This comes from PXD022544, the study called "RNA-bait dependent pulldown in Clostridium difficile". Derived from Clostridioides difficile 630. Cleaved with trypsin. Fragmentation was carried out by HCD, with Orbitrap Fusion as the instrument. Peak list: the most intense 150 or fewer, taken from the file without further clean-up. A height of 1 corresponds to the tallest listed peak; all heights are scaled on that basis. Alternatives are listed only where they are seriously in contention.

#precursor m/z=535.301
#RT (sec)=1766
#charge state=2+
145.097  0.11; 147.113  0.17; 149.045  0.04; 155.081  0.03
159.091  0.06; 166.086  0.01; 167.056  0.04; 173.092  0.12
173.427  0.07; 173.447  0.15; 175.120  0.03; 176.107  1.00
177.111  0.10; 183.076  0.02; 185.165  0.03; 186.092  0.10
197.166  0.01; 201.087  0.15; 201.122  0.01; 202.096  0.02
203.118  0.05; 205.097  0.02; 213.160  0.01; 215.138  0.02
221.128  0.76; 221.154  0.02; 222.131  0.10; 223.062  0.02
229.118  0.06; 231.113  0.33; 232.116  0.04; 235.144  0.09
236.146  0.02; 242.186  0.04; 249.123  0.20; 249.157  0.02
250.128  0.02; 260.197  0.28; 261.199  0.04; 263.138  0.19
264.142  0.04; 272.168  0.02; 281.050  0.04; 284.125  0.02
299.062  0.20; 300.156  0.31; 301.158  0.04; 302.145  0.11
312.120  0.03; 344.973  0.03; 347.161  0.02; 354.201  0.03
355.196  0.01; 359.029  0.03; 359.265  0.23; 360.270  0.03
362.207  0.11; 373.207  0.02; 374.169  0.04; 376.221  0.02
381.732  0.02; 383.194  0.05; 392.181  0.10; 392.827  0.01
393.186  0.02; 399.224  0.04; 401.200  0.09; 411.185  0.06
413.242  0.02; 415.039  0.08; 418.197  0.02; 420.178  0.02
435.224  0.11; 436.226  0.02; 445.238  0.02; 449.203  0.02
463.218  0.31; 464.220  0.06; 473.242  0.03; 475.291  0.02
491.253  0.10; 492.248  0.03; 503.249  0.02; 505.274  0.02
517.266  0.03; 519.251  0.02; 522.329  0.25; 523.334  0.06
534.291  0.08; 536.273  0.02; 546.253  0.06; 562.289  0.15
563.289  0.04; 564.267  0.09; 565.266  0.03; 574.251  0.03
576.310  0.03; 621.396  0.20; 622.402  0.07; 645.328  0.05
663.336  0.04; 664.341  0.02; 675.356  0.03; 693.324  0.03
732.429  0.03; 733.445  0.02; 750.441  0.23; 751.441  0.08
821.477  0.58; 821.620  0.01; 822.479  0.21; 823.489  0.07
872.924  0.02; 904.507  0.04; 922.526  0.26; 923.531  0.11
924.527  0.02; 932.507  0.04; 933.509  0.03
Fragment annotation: 147.113 y1, 260.197 y2, 359.265 y3, 522.329 y4, 621.396 y5, 750.441 y6, 821.477 y7, 922.526 y8, 249.123 b2, 449.203 b4, 242.186 y2-18, 732.429 y6-18, 904.507 y8-18, 231.113 b2-18, 693.324 b6-18, 221.128 a2, 145.097 int TA-28, 155.081 int TA-18, 173.092 int TA, 183.076 int AE-18, 185.165 int VL-28, 201.087 int AE, 201.122 int EV-28, 213.160 int VL, 229.118 int EV, 235.144 int VY-28, 263.138 int VY, 300.156 int AEV, 362.207 int VYV, 374.169 int EVY-18, 376.221 int YVL, 392.181 int EVY, 401.200 int TAEV, 463.218 int AEVY, 475.291 int VYVL, 491.253 int EVYV, 222.131 a2 M+1, 232.116 b2-18 M+1, 236.146 int VY-28 M+1, 250.128 b2 M+1, 261.199 y2 M+1, 264.142 int VY M+1, 301.158 int AEV M+1, 360.270 y3 M+1, 393.186 int EVY M+1, 464.220 int AEVY M+1, 523.334 y4 M+1, 622.402 y5 M+1, 751.441 y6 M+1, 822.479 y7 M+1, 823.489 y7 M+2, 923.531 y8 M+1, 924.527 y8 M+2
What it could be:
  FTAEVYVLK (confidence 99%)
Modified residues: none
Monoisotopic mass: 1068.5855 Da
Bonds covered: 8 of 8
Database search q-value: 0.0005
Protein match: Elongation factor Tu (tuf1, Q18CE4)
Residues the ladder does not order: none